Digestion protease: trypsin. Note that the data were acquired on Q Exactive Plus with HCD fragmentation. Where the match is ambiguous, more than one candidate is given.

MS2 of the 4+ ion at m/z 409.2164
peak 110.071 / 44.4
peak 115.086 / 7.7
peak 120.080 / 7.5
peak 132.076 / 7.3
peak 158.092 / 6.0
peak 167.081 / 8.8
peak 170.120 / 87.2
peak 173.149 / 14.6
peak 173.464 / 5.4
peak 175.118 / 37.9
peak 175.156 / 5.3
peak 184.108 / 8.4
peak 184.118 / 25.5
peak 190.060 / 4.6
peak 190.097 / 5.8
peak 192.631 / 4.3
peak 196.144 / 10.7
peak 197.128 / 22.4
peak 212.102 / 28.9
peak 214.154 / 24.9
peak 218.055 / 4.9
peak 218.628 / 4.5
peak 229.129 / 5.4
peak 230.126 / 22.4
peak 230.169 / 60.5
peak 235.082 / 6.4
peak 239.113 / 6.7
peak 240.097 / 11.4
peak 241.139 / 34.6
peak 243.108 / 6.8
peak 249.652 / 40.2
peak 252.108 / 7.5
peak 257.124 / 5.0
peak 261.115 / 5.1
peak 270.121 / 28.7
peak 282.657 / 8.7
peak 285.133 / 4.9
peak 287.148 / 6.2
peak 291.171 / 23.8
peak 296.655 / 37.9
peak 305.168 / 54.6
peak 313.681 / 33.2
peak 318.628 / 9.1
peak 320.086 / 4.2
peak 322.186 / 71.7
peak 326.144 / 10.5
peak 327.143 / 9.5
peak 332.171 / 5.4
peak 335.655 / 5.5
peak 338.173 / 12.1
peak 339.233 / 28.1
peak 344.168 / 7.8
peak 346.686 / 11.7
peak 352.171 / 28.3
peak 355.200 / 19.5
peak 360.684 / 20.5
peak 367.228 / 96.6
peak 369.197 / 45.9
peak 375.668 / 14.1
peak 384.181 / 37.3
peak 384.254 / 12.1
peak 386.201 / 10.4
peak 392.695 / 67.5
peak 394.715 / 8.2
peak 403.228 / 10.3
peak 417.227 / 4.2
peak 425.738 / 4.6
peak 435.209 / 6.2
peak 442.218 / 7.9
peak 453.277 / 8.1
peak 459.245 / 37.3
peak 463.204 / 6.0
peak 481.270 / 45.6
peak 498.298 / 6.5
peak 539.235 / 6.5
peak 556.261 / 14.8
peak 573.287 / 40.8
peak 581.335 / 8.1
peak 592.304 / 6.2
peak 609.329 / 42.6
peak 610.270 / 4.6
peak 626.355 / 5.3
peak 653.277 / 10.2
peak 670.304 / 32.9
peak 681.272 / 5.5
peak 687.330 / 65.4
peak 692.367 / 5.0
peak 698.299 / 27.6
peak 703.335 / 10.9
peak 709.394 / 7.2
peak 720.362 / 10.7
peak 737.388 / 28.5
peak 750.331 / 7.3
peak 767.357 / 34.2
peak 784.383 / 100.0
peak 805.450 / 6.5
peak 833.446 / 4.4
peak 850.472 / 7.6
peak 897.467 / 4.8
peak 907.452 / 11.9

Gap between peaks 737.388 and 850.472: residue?
Gap: 113.084 | Match: leucine or isoleucine (L/I) | Residue mass: 113.084

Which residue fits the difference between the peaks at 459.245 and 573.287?
Between the peaks lies a gap of 114.042, matching asparagine (N), for which the residue mass is 114.043.

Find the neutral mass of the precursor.
The neutral mass is 1632.836 Da, from (m/z − 1.00728) × 4.

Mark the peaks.
mz,ion
175.12,y1 +R
322.19,y2 +F
459.25,y3 +H
230.13,y3²⁺
573.29,y4 +N
287.15,y4²⁺
687.33,y5 +N
344.17,y5²⁺
784.38,y6 +P
392.70,y6²⁺
897.47,y7 +I
367.23,b1 +(tmt)-H
184.12,b1²⁺
481.27,b2 +N
241.14,b2²⁺
609.33,b3 +Q
305.17,b3²⁺
737.39,b4 +Q
369.20,b4²⁺
850.47,b5 +I
425.74,b5²⁺
158.09,y1-NH3
442.22,y3-NH3
556.26,y4-NH3
670.30,y5-NH3
335.66,y5-NH3²⁺
767.36,y6-NH3
384.18,y6-NH3²⁺
592.30,b3-NH3
296.66,b3-NH3²⁺
720.36,b4-NH3
360.68,b4-NH3²⁺
833.45,b5-NH3
417.23,b5-NH3²⁺
339.23,a1
453.28,a2
581.34,a3
709.39,a4
184.11,PN-CO internal
212.10,PN internal
229.13,QQ-CO internal
243.11,NQ internal
252.11,NH internal
257.12,QQ internal
285.13,HF internal
326.14,PNN internal
463.20,PNNH internal
610.27,PNNHF internal
110.07,imm. H
120.08,imm. F
230.17,intact tag

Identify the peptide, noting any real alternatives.
1. (tmt)-HNQQIPNNHFR 99%